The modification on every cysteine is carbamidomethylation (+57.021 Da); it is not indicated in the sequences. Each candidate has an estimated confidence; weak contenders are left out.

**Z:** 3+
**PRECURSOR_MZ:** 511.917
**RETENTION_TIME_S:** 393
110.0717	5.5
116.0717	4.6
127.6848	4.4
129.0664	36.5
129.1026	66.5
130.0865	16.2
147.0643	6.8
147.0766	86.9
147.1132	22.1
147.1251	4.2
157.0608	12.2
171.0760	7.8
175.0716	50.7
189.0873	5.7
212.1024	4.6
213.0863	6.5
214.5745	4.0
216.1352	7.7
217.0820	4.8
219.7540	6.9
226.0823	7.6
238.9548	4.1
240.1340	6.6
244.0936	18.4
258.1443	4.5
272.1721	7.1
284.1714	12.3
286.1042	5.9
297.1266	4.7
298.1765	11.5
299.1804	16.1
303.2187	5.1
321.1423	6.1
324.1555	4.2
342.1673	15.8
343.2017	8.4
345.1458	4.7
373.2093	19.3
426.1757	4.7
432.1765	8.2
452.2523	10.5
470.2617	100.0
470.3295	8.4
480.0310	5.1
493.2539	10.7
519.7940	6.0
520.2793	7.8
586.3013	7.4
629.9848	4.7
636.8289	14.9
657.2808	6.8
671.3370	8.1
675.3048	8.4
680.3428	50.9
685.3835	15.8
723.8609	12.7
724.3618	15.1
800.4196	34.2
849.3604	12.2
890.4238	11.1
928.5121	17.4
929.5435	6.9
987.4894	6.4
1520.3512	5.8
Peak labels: y1-H2O (129.1026) | y1-NH3 (130.0865) | a2 (147.0766) | y1 (147.1132) | b2-H2O (157.0608) | int ST-H2O (171.0760) | b2 (175.0716) | int ST (189.0873) | int SK (216.1352) | int TD (217.0820) | b3-H2O (244.0936) | y2-H2O (258.1443) | int PPE (324.1555) | y6 2+ (343.2017) | y3 (373.2093) | int STDQ (432.1765) | y4-H2O (452.2523) | y4 (470.2617) | y9-NH3 2+ (520.2793) | y10 2+ (586.3013) | y11 2+ (636.8289) | y12-H2O 2+ (671.3370) | y12 2+ (680.3428) | y6 (685.3835) | y13 2+ (723.8609) | y13 2+ isotope (724.3618) | y7 (800.4196) | b8 (849.3604) | y8 (928.5121)
Interpretation: SSSTDQKDSKPPEK (firm, 99%)
Modifications: none | Molecular formula: C62H104N18O27 | Intensity explained: 70% | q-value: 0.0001 | Protein: Neurofilament heavy polypeptide (NEFH, P12036) | Position in protein: 997-1010 | Species: Homo sapiens | Precursor neutral mass: 1532.729 Da | Order not shown by the fragments: D5-Q6, S9-K10, P12-E13

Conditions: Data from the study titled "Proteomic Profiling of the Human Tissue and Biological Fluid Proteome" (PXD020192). Sample origin: Homo sapiens. Cleaved with trypsin. The peptide ions were fragmented by HCD; the mass spectrometer was Q Exactive HF.